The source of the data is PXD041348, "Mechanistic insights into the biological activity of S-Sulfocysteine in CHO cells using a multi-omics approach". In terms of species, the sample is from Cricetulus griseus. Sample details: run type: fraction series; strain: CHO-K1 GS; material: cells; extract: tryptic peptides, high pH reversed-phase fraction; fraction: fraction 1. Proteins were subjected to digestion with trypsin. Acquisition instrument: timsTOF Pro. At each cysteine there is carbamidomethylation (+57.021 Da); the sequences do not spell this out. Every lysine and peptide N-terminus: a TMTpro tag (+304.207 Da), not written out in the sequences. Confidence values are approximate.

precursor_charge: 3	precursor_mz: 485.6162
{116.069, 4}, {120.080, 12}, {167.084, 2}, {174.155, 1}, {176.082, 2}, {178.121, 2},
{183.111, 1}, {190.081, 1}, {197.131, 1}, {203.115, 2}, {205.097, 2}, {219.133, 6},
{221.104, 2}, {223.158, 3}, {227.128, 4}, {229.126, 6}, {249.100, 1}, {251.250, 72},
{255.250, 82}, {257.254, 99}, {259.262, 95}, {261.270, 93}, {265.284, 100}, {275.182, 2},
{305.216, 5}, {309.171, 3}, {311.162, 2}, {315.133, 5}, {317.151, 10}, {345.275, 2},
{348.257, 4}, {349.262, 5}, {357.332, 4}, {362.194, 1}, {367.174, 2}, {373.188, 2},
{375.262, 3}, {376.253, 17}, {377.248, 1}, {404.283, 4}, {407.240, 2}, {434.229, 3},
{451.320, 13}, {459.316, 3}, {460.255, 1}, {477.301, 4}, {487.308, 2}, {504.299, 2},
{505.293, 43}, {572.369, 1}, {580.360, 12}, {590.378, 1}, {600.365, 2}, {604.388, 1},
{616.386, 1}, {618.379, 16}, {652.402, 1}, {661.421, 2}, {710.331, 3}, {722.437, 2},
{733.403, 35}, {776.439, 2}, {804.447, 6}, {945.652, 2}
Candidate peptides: {"AELDAAEK": "very strong"}
Calculated mass: 1453.8274 Da; Mass error: -0.4 ppm; Share of listed intensity explained: 19%; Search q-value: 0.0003; Neutral mass: 1453.827 Da; Stretches of unproven order: none
Ion assignments:
ion	m/z
tag ion	305.216
a1	348.257
b1	376.253
y1	451.320
a2	477.301
b2	505.293
y2	580.360
a3	590.378
b3-H2O	600.365
b3	618.379
y4	722.437
b4	733.403
b5	804.447